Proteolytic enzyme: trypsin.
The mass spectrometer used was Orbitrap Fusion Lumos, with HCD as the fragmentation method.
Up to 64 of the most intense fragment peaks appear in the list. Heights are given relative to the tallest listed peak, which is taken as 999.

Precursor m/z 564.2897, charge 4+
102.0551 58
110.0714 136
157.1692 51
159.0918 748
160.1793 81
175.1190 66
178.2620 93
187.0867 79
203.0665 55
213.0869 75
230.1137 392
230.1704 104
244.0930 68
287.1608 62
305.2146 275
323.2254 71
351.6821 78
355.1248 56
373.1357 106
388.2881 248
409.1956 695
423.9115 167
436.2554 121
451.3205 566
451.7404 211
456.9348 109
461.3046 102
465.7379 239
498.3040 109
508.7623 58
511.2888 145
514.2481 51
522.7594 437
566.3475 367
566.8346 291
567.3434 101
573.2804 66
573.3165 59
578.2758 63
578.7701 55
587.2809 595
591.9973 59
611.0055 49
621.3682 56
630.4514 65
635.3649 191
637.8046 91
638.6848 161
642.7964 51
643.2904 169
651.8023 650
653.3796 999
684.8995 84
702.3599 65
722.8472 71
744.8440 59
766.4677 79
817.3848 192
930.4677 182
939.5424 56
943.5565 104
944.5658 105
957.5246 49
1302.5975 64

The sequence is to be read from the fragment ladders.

The precursor at m/z 564.2897 with charge 4+ has a neutral mass of 2253.130 Da.

y ions: C-terminus first, starting mass water plus a proton (19.018):
y1 451.3205: +432.3027 = K(+304.21)
y2 566.3475: +115.0270 = D
y3 653.3796: +87.0321 = S
y4 766.4677: +113.0881 = L/I
Subtracting the last y ion from MH+: 1487.67 = a gap (residues unknown)

b ladder, read from the N-terminal end, beginning with a proton (1.007):
b1 436.2554: +435.2481 = M with the terminal +304.21
b2 573.3165: +137.0611 = H
b3 702.3599: +129.0434 = E
b4 817.3848: +115.0249 = D
b5 930.4677: +113.0829 = L/I
b 1302.5975: +372.1298 = a gap (residues unknown)

Joining the ladders at b 1302.5975 and y 766.4677: 186.08 = W

That gives [TMTpro]-MHEDL[gap 372.1298]WLSDK[TMTpro]; these steps do not settle the rest. Leu and Ile weigh the same, so both are written L.

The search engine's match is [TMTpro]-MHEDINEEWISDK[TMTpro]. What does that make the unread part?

NEE accounts for the 372.1298 gap (calc. 372.128).
Peptide mass: 2253.123 Da (calculated).

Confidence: 99%
Labelled peaks: 451.3205 = y1 +K[TMTpro], 566.3475 = y2 +D, 653.3796 = y3 +S, 766.4677 = y4 +I, 436.2554 = b1 +[TMTpro]-M, 573.3165 = b2 +H, 287.1608 = b2++, 702.3599 = b3 +E, 351.6821 = b3++, 817.3848 = b4 +D, 409.1956 = b4++, 930.4677 = b5 +I, 465.7379 = b5++, 522.7594 = b6++ +N, 587.2809 = b7++ +E, 1302.5975 = b8 +E, 651.8023 = b8++, 744.8440 = b9++ +W, 635.3649 = y3-H2O, 514.2481 = b6-NH3++, 578.2758 = b7-H2O++, 578.7701 = b7-NH3++, 642.7964 = b8-H2O++, 643.2904 = b8-NH3++, 203.0665 = internal SD, 244.0930 = internal NE, 355.1248 = internal NEE-H2O, 373.1357 = internal NEE, 102.0551 = Imm-E, 110.0714 = Imm-H, 159.0918 = Imm-W, 305.2146 = intact tag